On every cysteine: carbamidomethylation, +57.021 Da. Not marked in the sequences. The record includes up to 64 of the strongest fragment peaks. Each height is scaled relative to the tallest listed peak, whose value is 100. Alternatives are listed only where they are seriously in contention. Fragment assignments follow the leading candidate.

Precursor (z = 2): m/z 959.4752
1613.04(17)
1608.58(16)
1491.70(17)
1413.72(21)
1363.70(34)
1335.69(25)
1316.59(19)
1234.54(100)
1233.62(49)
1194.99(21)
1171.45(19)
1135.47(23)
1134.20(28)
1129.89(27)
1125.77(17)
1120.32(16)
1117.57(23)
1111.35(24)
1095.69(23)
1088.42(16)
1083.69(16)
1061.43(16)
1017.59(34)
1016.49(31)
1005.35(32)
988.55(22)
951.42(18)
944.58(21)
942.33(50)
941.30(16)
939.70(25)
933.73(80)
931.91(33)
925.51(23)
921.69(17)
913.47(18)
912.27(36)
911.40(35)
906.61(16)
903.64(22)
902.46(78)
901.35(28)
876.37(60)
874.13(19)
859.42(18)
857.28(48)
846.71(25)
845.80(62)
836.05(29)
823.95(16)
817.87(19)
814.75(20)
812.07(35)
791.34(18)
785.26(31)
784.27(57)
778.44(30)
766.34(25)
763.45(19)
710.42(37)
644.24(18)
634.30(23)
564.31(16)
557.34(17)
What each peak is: y5 at 634.30, y6 at 763.45, y7 at 876.37, y8 at 1005.35, y9 at 1134.20, y10 at 1233.62, b5 at 557.34, b7 at 784.27, b7-18 at 766.34, b7 iso1 at 785.26
Top hit: DALQEKVEEIEAEQMR, probability 99%
Share of listed intensity explained: 18%
Backbone bonds with an ion: 7 of 15
Residues the ladder does not order: D1-E5, A12-R16

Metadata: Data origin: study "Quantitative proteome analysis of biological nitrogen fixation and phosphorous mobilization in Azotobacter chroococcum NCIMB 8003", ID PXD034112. The sample: organism: Azotobacter chroococcum; strain: NCIMB 8003; material: cells. Digestion protease: trypsin. Acquired on Orbitrap Fusion with CID. The fragment scans are low resolution (about ±0.5 m/z).